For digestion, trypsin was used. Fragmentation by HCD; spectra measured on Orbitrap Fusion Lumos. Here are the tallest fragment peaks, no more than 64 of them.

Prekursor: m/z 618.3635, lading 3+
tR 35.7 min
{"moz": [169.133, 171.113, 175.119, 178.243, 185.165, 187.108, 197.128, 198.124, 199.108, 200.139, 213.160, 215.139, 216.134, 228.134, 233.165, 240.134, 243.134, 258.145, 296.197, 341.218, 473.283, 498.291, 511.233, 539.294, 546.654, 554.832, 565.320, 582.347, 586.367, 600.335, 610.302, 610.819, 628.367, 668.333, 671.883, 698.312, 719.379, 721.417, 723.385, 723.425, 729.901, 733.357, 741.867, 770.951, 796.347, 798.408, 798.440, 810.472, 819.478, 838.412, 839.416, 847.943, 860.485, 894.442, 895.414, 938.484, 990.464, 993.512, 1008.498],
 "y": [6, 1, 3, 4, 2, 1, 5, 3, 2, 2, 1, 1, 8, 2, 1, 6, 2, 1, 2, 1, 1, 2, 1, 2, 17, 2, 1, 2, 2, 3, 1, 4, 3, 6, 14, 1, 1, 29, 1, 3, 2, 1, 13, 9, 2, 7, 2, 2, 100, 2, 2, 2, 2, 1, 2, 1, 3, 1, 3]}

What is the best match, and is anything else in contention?
SKPVVSFIAGLTAPPGRR (confidence 99%)

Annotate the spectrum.
int(PV-CO) (169.133) | int(GL) (171.113) | y1 (175.119) | int(VS) (187.108) | int(PV) (197.128) | b2-H2O (198.124) | b2-NH3 (199.108) | int(LT) (215.139) | b2 (216.134) | int(PVV) (296.197) | y10^2 (498.291) | y16^3 (546.654) | y11^2 (554.832) | y5-NH3 (565.320) | y5 (582.347) | y12^2 (628.367) | y13^2 (671.883) | y14^2 (721.417) | y15^2 (770.951) | y16-H2O^2 (810.472) | y16^2 (819.478)